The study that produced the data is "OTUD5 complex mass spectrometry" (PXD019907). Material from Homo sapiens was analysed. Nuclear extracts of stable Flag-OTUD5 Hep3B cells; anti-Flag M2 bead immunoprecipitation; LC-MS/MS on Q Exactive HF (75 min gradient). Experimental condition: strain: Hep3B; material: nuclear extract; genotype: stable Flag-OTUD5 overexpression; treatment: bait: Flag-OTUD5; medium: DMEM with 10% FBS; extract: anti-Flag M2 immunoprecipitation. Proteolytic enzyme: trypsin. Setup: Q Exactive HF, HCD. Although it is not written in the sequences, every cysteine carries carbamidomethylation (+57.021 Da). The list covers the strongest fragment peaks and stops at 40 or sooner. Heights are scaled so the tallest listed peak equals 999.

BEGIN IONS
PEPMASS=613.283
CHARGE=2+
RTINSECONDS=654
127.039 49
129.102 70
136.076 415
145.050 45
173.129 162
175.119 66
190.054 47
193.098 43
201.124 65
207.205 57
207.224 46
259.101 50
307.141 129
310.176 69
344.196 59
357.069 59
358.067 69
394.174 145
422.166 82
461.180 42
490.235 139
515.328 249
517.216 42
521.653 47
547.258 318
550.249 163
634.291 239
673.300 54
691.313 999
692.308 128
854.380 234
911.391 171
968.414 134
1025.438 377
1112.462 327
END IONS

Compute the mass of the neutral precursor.
The neutral mass is 1224.551 Da, from (m/z − 1.00728) × 2.

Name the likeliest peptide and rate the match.
ISGGGYGSGGGSGGR, 99%

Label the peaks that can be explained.
136.076: imm. Y, 173.129: a2+, 175.119: y1+, 201.124: b2+, 259.101: int SGGG, 490.235: y6+, 547.258: y7+, 634.291: y8+, 673.300: y9-H2O+, 691.313: y9+, 854.380: y10+, 911.391: y11+, 968.414: y12+, 1025.438: y13+, 1112.462: y14+